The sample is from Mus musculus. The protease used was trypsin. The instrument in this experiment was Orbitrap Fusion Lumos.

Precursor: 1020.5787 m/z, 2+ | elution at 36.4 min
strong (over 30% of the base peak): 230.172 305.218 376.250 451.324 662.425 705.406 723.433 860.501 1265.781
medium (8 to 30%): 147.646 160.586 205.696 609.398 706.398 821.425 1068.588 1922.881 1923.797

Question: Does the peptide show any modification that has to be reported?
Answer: Yes. To report: a TMTpro tag on the N-terminus and a TMTpro tag on K13.

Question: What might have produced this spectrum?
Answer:
#1 [TMTpro]-ASLENTFIHNTGK[TMTpro] [confident, 99%]

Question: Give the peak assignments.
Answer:
- 305.22: cleaved tag
- 376.25: b1
- 451.32: y1
- 609.40: y3
- 705.41: b4
- 706.40: y4-NH3
- 723.43: y4
- 860.50: y5